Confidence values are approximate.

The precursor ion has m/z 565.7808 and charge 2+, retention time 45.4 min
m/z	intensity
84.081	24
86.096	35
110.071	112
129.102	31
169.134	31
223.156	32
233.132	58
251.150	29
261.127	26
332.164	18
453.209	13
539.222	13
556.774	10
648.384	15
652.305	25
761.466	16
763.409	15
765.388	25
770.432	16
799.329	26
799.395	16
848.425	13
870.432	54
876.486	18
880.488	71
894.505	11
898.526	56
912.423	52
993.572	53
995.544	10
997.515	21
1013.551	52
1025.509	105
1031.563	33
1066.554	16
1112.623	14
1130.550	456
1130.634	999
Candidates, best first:
#1 M(ox)LAQDSHLLS (confidence 99%)
Molecular formula: C47H79N13O17S
Monoisotopic mass: 1129.5438 Da
Precursor mass error: +2.9 ppm
Intensity explained: 37%
Protein's organism: Homo sapiens
Measured neutral mass: 1129.547 Da
Order not fixed by the main ion series: M1-L2, Q4-L8
Ion assignments: y7 at 799.395 | y8 +A at 870.432 | b2 +M(ox)L at 261.127 | b3 +A at 332.164 | b8 at 912.423 | b9 +L at 1025.509 | b8-CH4SO at 848.425 | a2 at 233.132 | a9 at 997.515 | precursor-H2O++ at 556.774 | precursor at 1130.550 | imm L/I at 86.096 | imm H at 110.071
Likely co-fragmented peptide: HLSRYLKDV (2+), giving b2 at 251.150 | b6 at 770.432 | y7 at 880.488 | b7 at 898.526 | y8 at 993.572 | b8 at 1013.551

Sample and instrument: The sample was obtained from Homo sapiens. Conditions of this sample: run type: fraction series; strain: SK-N-MC expressing HLA-A*02:01; material: cells; health: Ewing sarcoma; treatment: untreated; extract: HLA class I peptides (bb7.2 immunoprecipitation); fraction: 8. Digestion enzyme: none used. Instrument of acquisition: Orbitrap Fusion.